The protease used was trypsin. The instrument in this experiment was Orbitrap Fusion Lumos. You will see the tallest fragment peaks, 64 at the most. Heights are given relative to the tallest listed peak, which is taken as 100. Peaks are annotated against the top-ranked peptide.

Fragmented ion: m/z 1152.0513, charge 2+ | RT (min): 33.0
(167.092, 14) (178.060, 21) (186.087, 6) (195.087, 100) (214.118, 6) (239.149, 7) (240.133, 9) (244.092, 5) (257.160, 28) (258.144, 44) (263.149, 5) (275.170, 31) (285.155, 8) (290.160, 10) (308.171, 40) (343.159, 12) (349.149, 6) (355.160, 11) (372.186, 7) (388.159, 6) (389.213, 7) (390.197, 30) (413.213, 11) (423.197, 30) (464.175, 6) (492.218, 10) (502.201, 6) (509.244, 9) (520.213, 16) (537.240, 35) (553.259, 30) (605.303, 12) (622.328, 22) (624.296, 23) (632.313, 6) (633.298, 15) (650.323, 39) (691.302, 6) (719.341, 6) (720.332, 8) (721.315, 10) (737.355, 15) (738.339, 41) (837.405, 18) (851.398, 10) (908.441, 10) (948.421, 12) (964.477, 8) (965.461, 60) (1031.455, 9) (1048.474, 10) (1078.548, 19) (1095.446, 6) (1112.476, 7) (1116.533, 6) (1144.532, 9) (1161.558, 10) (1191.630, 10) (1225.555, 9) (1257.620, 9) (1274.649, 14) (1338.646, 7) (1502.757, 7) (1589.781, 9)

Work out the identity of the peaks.
275.170 is y2, 390.197 is y3, 553.259 is y4, 624.296 is y5, 738.339 is y6, 837.405 is y7, 908.441 is y8, 1078.548 is y10, 1191.630 is y11, 195.087 is b2, 308.171 is b3, 423.197 is b4, 537.240 is b5, 650.323 is b6, 737.355 is b7, 851.398 is b8, 1112.476 is b10, 1225.555 is b11, 1338.646 is b12, 257.160 is y2-H2O, 258.144 is y2-NH3, 372.186 is y3-H2O, 721.315 is y6-NH3, 1502.757 is y14-CH4SO, 1589.781 is y15-CH4SO, 290.160 is b3-H2O, 520.213 is b5-NH3, 632.313 is b6-H2O, 633.298 is b6-NH3, 719.341 is b7-H2O, 720.332 is b7-NH3, 948.421 is b9-NH3, 1048.474 is b10-CH4SO, 1095.446 is b10-NH3, 1161.558 is b11-CH4SO, 1274.649 is b12-CH4SO, 167.092 is a2, 509.244 is a5, 622.328 is a6, 186.087 is internal NA, 214.118 is internal VN, 244.092 is internal N(+0.98)Q, 285.155 is internal AVN, 343.159 is internal LDN, 349.149 is internal NAY, 464.175 is internal NAYN(+0.98)

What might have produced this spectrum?
GHLDNISNNM(+15.99)LIGAVNAYN(+0.98)QK
Posterior probability: 0.98
Other possibilities: nothing close

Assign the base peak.
The peak at m/z 195.087 is assigned to b2, which represents the first 2 residues (GH), charge 1+.